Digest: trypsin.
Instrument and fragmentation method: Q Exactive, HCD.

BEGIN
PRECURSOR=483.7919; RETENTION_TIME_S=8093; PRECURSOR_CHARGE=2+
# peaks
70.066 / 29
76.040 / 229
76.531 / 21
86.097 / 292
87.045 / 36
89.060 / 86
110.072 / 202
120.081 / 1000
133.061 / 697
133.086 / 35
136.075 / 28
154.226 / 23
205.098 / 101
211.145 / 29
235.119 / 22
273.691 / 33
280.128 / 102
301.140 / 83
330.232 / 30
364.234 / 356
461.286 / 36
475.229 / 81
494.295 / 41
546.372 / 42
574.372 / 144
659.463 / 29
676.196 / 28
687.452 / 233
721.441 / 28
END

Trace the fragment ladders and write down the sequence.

Precursor record: m/z 483.7919 | charge 2+ | neutral mass 965.569 Da.

y series read C-terminus first; origin at water plus a proton (19.018):
y1 76.040: +57.022 = G
y2 133.061: +57.021 = G
y3 280.128: +147.067 = F
Going from the last y ion to the whole peptide (MH+): 686.45 = an unassigned stretch

b ladder, read from the N-terminal end, beginning with a proton (1.007):
b ion 364.234: +363.227 = an unassigned stretch
b ion 461.286: +97.052 = P
b ion 574.372: +113.086 = L/I
b ion 687.452: +113.080 = L/I
Subtracting water and the last b ion from MH+: 261.11 = a gap that could be F + N

The steps fix [363.227 Da]PLLFGG, where a mass stands for residues that they leave open. L is written for L/I.

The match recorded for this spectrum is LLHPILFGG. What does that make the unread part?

363.227 Da is LLH, whose residues add up to 363.227.
Its calculated mass is 965.570 Da, and the precursor gives 965.569.

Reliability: firm, 99%
Fragment matches: {"imm(F)": 120.081, "y2": 133.061, "b3": 364.234, "imm(L/I)": 86.097, "b6": 687.452, "y1": 76.040, "imm(H)": 110.072, "b5": 574.372, "y3": 280.128, "FG internal": 205.098, "a5": 546.372, "b4": 461.286, "PI internal": 211.145, "imm(P)": 70.066, "a6": 659.463, "HP internal": 235.119}